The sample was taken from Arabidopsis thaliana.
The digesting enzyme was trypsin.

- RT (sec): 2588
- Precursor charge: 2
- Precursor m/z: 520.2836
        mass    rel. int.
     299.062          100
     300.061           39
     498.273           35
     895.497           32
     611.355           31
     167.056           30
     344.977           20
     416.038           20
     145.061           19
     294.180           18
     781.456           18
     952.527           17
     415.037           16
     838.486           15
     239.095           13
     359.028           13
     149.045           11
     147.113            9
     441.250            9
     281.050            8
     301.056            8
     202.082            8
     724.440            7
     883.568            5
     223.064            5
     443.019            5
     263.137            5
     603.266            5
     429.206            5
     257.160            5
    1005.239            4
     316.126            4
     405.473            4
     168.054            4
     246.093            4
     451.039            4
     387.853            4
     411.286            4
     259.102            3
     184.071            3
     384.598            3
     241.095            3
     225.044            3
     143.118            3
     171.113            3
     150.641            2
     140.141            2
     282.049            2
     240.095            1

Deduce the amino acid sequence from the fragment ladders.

At charge 2+, a precursor m/z of 520.2836 gives a neutral mass of 1038.553 Da.

For the y series, read from the C-terminus and start from water plus a proton (19.018):
y1 147.113: +128.095 = K
y2 294.180: +147.067 = F
y3 441.250: +147.070 = F
y4 498.273: +57.023 = G
y5 611.355: +113.082 = L/I
y6 724.440: +113.085 = L/I
y7 781.456: +57.016 = G
y8 838.486: +57.030 = G
y9 895.497: +57.011 = G
y10 952.527: +57.030 = G
From: last y ion; to: whole peptide (MH+); difference: 87.03 = S

For the b series, read from the N-terminus and start from a proton (1.007):
b2 145.061: +144.054 = possibly G + S (order not shown)
b3 202.082: +57.021 = G
b4 259.102: +57.020 = G
b5 316.126: +57.024 = G
b6 429.206: +113.080 = L/I

The matched sequence, SGGGGLLGFFK, has a theoretical mass of 1038.550 Da. The masses do not tell L from I, so that choice is not read from the ladders.

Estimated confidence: very high, 99%
Annotation: y1 at 147.11; y2 at 294.18; y3 at 441.25; y4 at 498.27; y5 at 611.36; y6 at 724.44; y7 at 781.46; y8 at 838.49; y9 at 895.50; y10 at 952.53; b2 at 145.06; b3 at 202.08; b4 at 259.10; b5 at 316.13; b6 at 429.21; b3-H2O at 184.07; b4-H2O at 241.10; int. GL-CO at 143.12; int. GL at 171.11